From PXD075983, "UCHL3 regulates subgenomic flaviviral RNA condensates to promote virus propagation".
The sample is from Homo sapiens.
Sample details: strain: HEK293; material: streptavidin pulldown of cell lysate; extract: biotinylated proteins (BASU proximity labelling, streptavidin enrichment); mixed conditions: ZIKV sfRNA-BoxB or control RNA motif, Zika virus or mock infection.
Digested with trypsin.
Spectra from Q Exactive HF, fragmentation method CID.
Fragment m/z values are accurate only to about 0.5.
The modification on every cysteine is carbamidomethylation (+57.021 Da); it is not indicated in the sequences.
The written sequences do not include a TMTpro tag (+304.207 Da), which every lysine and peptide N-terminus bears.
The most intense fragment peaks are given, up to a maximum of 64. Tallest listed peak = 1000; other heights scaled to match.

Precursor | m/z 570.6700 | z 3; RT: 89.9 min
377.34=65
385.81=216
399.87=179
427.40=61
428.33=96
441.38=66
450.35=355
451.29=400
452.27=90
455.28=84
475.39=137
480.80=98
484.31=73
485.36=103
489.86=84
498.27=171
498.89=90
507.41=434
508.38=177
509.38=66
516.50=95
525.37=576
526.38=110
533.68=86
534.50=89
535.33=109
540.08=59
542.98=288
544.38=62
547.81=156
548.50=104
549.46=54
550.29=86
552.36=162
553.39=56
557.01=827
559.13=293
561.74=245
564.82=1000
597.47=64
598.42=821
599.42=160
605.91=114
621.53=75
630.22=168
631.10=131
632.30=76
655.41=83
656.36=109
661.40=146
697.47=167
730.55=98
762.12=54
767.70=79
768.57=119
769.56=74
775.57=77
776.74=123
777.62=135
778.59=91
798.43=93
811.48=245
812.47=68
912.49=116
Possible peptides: {"AVWHTNVFK": "almost certain"}
Molecular formula: C69[13C]14H126N16[15N]4O18
Monoisotopic mass: 1708.9910 Da
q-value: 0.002
Protein: SHC SH2 domain-binding protein 1 (SHCBP1, Q8NEM2)
Neutral mass: 1708.988 Da
Order taken from the database: A1-V2
Peak annotations: p-H2O^3 564.82 | b7^2 557.01 | y2 598.42 | y6^2 525.37 | b6^2 507.41 | y1 451.29 | b5^2 450.35 | y4 811.48 | b4^2 399.87 | y3 697.47 | y2 M+1 599.42 | b3 661.40 | b2 475.39 | y5 912.49 | b4 798.43 | y1 M+1 452.27 | b8-H2O^2 621.53 | y4 M+1 812.47 | b5-H2O^2 441.38